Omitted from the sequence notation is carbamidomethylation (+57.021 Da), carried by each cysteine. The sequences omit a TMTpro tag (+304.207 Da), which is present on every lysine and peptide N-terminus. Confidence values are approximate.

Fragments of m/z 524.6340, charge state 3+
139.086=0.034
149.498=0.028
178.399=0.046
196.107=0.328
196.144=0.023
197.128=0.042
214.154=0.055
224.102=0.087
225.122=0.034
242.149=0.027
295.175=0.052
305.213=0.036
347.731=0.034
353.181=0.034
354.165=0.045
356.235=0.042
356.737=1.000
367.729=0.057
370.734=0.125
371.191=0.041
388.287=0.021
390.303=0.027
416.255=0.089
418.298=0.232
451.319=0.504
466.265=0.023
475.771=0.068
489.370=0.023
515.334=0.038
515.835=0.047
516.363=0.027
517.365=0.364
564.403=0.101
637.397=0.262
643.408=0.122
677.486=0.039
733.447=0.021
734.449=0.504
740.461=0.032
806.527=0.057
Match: LVGS(+79.97)PPWK, 0.99
Formula: C59[13C]14H117N12[15N]4O19P
Mass error: +2.0 ppm
Matched intensity: 47%
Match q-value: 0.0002
From protein: RPA-interacting protein (RPAIN, Q86UA6)
Species: Homo sapiens
Residues whose order the peaks leave open: G3-S4
Annotated peaks: 451.319 y1+; 637.397 y2+; 734.449 y3+; 367.729 y3++; 416.255 y4++; 418.298 b1+; 517.365 b2+; 643.408 b4-H3PO4+; 740.461 b5-H3PO4+; 390.303 a1+; 489.370 a2+; 305.213 cleaved tag

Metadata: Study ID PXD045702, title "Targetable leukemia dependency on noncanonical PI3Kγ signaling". The biological material was derived from Homo sapiens. Sample conditions: extract: phosphopeptide enrichment (Fe-NTA). The peptides result from digestion with trypsin. Peptides were fragmented with HCD and the spectra were recorded on Orbitrap Fusion Lumos.